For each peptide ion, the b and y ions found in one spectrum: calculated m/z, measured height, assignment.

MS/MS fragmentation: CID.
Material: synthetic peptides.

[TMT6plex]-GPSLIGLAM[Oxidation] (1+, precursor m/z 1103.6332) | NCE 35
471.276/7 b3
584.361/33 b4
697.445/55 b5
754.466/31 b6
817.449/6 y8
867.550/81 b7
938.587/100 b8

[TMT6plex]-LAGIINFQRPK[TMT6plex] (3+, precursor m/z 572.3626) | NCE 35
188.642/2 y1++
237.168/2 y2++
315.218/14 y3++
343.254/20 b1
376.276/16 y1
379.248/2 y4++
414.291/12 b2
452.782/6 y5++
471.313/15 b3
473.328/83 y2
509.803/7 y6++
566.345/2 y7++
584.397/35 b4
621.880/40 b9++
622.887/8 y8++
629.430/3 y3
651.398/38 y9++
670.406/10 b10++
686.917/100 y10++
697.481/22 b5
757.488/4 y4
811.524/24 b6
904.557/2 y5
958.592/6 b7
1018.600/4 y6
1086.651/2 b8
1131.684/3 y7
1301.789/1 y9

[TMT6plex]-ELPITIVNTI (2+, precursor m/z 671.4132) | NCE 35
233.150/6 y2
347.193/24 y3
446.261/35 y4
472.297/12 b2
559.345/12 y5
660.393/12 y6
682.434/24 b4
783.481/18 b5
870.529/12 y8
896.565/100 b6
995.634/82 b7
1109.677/24 b8

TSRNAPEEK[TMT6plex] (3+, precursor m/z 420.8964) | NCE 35
189.087/9 b2
230.119/2 b4++
253.163/6 y2++
265.638/5 b5++
314.164/31 b6++
345.188/1 b3
366.210/100 y4++
376.276/56 y1
378.685/73 b7++
401.729/7 y5++
443.207/44 b8++
459.231/4 b4
505.318/65 y2
530.268/53 b5
536.801/13 y7++
580.317/8 y8++
634.361/14 y3
731.414/3 y4
756.363/9 b7

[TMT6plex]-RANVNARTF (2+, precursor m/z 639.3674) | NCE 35
247.640/2 y4++
267.134/8 y2
386.271/28 b1
392.735/13 b5++
423.235/4 y3
428.254/8 b6++
457.308/9 b2
494.272/19 y4
506.304/91 b7++
556.828/100 b8++
571.351/13 b3
608.315/60 y5
670.420/6 b4
707.383/11 y6
784.463/11 b5
821.426/13 y7
855.500/13 b6
892.464/64 y8

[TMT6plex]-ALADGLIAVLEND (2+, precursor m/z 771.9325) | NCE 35
248.088/7 y2
301.207/4 b1
377.130/7 y3
414.291/7 b2
485.328/10 b3
490.214/31 y4
589.283/15 y5
600.355/8 b4
657.377/12 b5
660.320/19 y6
883.545/43 b7
886.488/1 y8
943.509/2 y9
954.582/38 b8
1053.651/100 b9
1058.536/4 y10
1129.573/2 y11
1166.735/28 b10
1242.658/4 y12
1295.777/15 b11

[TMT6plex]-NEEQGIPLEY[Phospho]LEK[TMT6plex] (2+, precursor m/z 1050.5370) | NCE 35
344.213/4 b1
376.276/16 y1
473.256/11 b2
505.318/4 y2
600.809/2 y7++
602.298/14 b3
618.402/3 y3
730.357/17 b4
787.378/33 b5
814.413/1 y11++
861.432/9 y4
878.934/2 y12++
900.462/86 b6
990.475/7 y5
997.515/14 b7
1103.559/7 y6
1110.599/6 b8
1200.611/100 y7
1239.642/7 b9
1313.696/6 y8
1370.717/16 y9
1482.672/6 b10
1498.776/1 y10
1595.756/3 b11
1627.818/2 y11
1724.798/8 b12